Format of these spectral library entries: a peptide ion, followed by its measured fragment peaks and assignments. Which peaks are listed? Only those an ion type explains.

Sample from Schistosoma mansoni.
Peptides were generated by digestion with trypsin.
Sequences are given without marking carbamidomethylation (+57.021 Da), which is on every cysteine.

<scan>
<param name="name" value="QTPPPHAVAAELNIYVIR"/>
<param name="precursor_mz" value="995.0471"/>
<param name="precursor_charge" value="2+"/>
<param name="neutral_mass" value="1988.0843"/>
<mz_array>175.119 195.112 199.108 209.104 212.103 228.134 230.113 235.119 288.202 313.186 429.224 890.547 1019.585 1090.632 1161.665 1260.731 1331.771 1468.814 1565.887 1662.924 1759.988</mz_array>
<intensity_array>14 3 7 3 6 5 3 10 4 2 3 4 3 9 28 29 38 17 24 100 28</intensity_array>
<ion>"y1" "internal PP" "internal TP" "internal HA" "b2-H2O" "internal LN" "b2" "internal PH" "y2" "internal AVAA" "internal PPPH" "y7" "y8" "y9" "y10" "y11" "y12" "y13" "y14" "y15" "y16"</ion>
</scan>
Confidence: 99%

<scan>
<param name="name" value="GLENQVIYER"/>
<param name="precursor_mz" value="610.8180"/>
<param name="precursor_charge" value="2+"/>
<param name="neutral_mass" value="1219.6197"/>
<mz_array>86.097 87.056 101.071 102.055 136.076 143.118 171.113 175.119 226.082 243.109 244.093 277.155 282.145 287.135 293.113 300.156 304.161 342.178 354.141 372.152 397.172 414.199 450.197 467.225 525.232 563.282 580.309 662.348 679.377 789.430 790.411 807.437 904.456 921.478 1032.511 1033.493 1050.519</mz_array>
<intensity_array>57 4 8 16 8 81 33 31 14 11 7 2 2 4 2 6 11 4 10 5 2 2 9 56 6 4 100 2 90 3 11 35 8 78 8 17 41</intensity_array>
<ion>"immonium L/I" "immonium N" "immonium Q" "immonium E" "immonium Y" "a2" "b2" "y1" "internal EN-H2O" "internal NQ" "internal EN" "internal IY" "b3-H2O" "y2-NH3" "internal YE" "b3" "y2" "internal NQV" "internal ENQ-H2O" "internal ENQ" "b4-NH3" "b4" "y3-NH3" "y3" "b5-NH3" "y4-NH3" "y4" "y5-NH3" "y5" "y6-H2O" "y6-NH3" "y6" "y7-NH3" "y7" "y8-H2O" "y8-NH3" "y8"</ion>
</scan>
Confidence: 99%

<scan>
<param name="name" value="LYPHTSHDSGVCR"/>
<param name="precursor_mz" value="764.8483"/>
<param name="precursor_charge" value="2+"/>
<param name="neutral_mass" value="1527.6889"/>
<mz_array>112.087 136.076 175.119 249.158 277.153 578.268 693.296 830.355 917.386 1000.421 1018.432 1137.479 1155.481 1234.537 1252.540</mz_array>
<intensity_array>7 35 52 17 6 78 13 19 60 29 58 59 24 38 100</intensity_array>
<ion>"immonium R-NH3" "immonium Y" "y1" "a2" "b2" "y5" "y6" "y7" "y8" "y9-H2O" "y9" "y10-H2O" "y10" "y11-H2O" "y11"</ion>
</scan>
Confidence: 99%